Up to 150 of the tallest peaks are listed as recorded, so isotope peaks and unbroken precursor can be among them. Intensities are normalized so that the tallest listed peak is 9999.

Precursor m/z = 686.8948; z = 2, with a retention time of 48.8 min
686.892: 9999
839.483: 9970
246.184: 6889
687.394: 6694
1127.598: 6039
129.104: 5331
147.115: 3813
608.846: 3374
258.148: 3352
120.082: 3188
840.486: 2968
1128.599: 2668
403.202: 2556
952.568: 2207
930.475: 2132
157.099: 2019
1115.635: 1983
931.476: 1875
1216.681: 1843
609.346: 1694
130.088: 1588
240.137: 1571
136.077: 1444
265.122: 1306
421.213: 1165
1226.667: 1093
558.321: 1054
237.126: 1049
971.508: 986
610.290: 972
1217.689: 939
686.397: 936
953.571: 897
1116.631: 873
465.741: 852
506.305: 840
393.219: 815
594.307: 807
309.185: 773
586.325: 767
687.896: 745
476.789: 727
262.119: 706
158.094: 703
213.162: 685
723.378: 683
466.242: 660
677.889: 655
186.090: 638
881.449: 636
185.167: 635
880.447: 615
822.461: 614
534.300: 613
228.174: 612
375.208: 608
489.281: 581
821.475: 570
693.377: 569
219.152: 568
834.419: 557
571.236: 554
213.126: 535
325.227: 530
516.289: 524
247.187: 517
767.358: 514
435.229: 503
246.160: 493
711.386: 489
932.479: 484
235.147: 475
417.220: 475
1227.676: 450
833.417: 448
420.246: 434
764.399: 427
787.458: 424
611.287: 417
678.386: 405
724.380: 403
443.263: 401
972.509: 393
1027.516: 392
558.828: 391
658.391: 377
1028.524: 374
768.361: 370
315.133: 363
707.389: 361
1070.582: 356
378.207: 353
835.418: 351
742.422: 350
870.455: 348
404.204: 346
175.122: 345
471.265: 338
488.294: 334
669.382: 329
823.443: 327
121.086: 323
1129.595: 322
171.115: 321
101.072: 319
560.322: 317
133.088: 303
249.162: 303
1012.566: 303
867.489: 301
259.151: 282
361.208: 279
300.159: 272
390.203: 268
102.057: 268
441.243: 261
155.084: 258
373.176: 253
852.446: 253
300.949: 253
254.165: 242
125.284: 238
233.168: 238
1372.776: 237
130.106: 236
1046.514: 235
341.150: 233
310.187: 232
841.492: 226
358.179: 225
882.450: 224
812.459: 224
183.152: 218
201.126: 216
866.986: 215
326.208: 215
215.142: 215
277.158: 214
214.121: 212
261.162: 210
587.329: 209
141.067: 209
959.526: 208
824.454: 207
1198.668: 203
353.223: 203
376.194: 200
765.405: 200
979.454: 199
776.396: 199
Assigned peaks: Q immonium (101.072) | a2 (129.104) | y1-NH3 (130.088) | a2+i (130.106) | Y immonium (136.077) | y1 (147.115) | b2 (157.099) | int. VT (201.126) | y2-H2O (228.174) | int. TY-CO (237.126) | b3-H2O (240.137) | y2 (246.184) | y2+i (247.187) | int. YL-CO (249.162) | int. PR (254.165) | b3 (258.148) | b3+i (259.151) | int. TY (265.122) | int. YL (277.158) | int. PQD (341.150) | int. TYL (378.207) | a4 (393.219) | b4-H2O (403.202) | b4-H2O+i (404.204) | y7^2 (420.246) | b4 (421.213) | y4-H2O (471.265) | y8^2 (476.789) | a5 (506.305) | b5-H2O (516.289) | b5 (534.300) | y9^2 (558.321) | y9^2+i (558.828) | y5 (586.325) | y5+i (587.329) | int. PRPQD (594.307) | y10^2 (608.846) | y10^2+i (609.346) | precursor-H2O^2 (677.889) | precursor-H2O^2+i (678.386) | precursor^2 (686.892) | precursor^2+i (687.394) | precursor^2+2i (687.896) | int. PRPQDV (693.377) | b7 (787.458) | y7-H2O (821.475) | y7-NH3 (822.461) | y7 (839.483) | y7+i (840.486) | y7+2i (841.492) | b8-NH3 (867.489) | y8 (952.568) | y8+i (953.571) | b9 (1012.566) | y9 (1115.635) | y9+i (1116.631) | b10 (1127.598) | b10+i (1128.599) | b10+2i (1129.595) | y10-H2O (1198.668) | y10 (1216.681) | y10+i (1217.689) | b11 (1226.667) | b11+i (1227.676) | precursor (1372.776)
Sequence: GVTYLPRPQDVK, 99%
Mods: none; Calculated mass: 1371.7510 Da; Mass error: +17.5 ppm; Explained intensity: 72%; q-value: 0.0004; Observed mass: 1371.775 Da; Cleavage: one end was not made by the enzyme

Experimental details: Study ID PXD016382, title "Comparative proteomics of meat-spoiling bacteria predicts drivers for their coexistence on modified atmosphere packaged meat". Experimental condition: material: bacterial cells; medium: meat simulation medium; time: exponential growth phase. enzyme=trypsin. The instrument in this experiment was Q Exactive HF-X; ions were fragmented by HCD.